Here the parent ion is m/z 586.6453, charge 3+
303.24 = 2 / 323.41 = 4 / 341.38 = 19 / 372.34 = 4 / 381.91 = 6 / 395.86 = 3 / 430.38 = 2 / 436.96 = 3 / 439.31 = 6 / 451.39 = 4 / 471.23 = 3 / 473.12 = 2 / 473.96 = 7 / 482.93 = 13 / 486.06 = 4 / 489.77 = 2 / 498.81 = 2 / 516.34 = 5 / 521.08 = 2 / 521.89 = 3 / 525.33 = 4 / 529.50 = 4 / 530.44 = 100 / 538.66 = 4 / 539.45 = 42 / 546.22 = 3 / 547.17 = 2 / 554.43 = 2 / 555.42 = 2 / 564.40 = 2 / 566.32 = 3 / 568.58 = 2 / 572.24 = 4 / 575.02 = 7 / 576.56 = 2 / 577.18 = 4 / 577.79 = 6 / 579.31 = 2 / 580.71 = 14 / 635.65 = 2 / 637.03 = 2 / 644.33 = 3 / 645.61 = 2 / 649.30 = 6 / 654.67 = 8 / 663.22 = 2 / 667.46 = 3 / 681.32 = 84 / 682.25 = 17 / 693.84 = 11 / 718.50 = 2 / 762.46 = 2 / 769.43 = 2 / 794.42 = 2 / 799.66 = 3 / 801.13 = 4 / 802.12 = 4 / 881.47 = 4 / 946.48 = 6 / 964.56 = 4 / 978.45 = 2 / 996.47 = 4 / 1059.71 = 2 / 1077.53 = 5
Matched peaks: y4 471.23, y6 +PL 681.32, y6²⁺ 341.38, y7 +L 794.42, y8 +S 881.47, y9 +D 996.47, y9²⁺ 498.81, b3 +(+304.21)-ETN 649.30, b6 +LDS 964.56, b6²⁺ 482.93, b7 +L 1077.53, b7²⁺ 539.45, b9²⁺ +PL 644.33, b10²⁺ +V 693.84, y5-H2O 566.32, b6-H2O 946.48, b7-H2O²⁺ 530.44, p-H2O³⁺ 580.71, y6 M+1 682.25
Candidate: (+304.21)-ETNLDSLPLVDTH (99%)
Mods: a TMTpro tag on the N-terminus; Formula: C70[13C]7H125N17[15N]2O27; Calculated mass: 1756.9168 Da; Mass error: -1.5 ppm; Explained intensity: 70%; Bond coverage: 7 of 12; Neutral mass: 1756.914 Da; Order not shown by the fragments: E1-N3, P8-L9, D11-H13

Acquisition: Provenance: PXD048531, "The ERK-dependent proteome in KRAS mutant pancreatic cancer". The sample material stems from Homo sapiens. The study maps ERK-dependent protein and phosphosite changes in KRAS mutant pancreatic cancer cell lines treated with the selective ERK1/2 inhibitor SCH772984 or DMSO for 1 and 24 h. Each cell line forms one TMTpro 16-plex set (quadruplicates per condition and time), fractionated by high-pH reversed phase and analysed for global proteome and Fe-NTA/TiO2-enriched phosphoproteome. Sample details: material: cultured cells; health: pancreatic ductal adenocarcinoma (KRAS mutant); extract: total peptides (global proteome); multiplexed conditions: SCH772984 1 uM vs vehicle (DMSO), 1 h and 24 h; fraction: 8. The peptides result from digestion with trypsin. Acquisition: CID on Orbitrap Fusion Lumos. The fragment scans are low resolution (about ±0.5 m/z).